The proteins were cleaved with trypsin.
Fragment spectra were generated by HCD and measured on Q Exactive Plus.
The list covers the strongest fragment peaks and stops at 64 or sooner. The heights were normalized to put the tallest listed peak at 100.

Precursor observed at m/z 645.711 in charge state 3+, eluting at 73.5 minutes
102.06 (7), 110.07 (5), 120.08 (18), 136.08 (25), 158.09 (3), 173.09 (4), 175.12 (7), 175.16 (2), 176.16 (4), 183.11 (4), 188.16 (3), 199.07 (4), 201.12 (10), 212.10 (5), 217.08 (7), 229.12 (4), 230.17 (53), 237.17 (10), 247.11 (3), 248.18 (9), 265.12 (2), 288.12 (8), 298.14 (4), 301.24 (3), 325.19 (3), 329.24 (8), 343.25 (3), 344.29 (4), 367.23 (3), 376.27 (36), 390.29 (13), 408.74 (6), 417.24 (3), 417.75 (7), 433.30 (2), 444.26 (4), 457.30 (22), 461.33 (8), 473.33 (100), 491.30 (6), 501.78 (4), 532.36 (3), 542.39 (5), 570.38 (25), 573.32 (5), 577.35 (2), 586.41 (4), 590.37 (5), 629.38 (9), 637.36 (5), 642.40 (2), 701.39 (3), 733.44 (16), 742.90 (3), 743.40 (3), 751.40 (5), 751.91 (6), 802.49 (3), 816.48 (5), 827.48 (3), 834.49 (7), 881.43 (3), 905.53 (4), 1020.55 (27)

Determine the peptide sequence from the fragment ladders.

The uncharged mass of the precursor at m/z 645.711 (3+) is 1934.111 Da.

Reading from the C-terminal end, the y series starts at water plus a proton (19.018):
y1 376.27: +357.25 = K(+229.16)
y2 473.33: +97.06 = P
y3 586.41: +113.08 = L/I
y5 802.49: +216.08 = a gap that may be D + T, or E + S (this step gives no order)
Last y ion to whole peptide (MH+): 1132.63 = a stretch that the mass alone does not identify

b series (read from the N-terminus; start 1.007, a proton):
b1 329.24: +328.23 = V with the terminal +229.16
b2 457.30: +128.06 = Q
b3 570.38: +113.08 = L/I
b4 733.44: +163.06 = Y
b5 834.49: +101.05 = T
b6 905.53: +71.04 = A
b7 1020.55: +115.02 = D

Given the precursor mass, the b ion at 1020.55 and the y ion at 802.49 break bonds that are 113.09 apart: L/I

Sequence with mass gaps: (tmt)-VQLYTADL[216.08]LPK(tmt). I and L are not distinguished.

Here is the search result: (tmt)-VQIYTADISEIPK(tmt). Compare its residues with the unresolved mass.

216.08 Da is SE, whose residues add up to 216.075.
Its calculated mass is 1934.113 Da, and the precursor gives 1934.111.

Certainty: high, 99%
Fragment matches: 473.33: y2 | 230.17: cleaved tag | 376.27: y1 | 1020.55: b7 | 570.38: b3 | 136.08: imm(Y) | 457.30: b2 | 733.44: b4 | 201.12: int IS | 237.17: y2++ | 288.12: int TAD | 329.24: b1 | 834.49: b5 | 102.06: imm(E) | 217.08: int SE | 816.48: b5-H2O | 542.39: a3 | 586.41: y3 | 905.53: b6 | 173.09: int TA | 183.11: int IS-H2O | 229.12: int DI | 199.07: int SE-H2O | 802.49: y5 | 301.24: a1 | 247.11: int YT-H2O | 265.12: int YT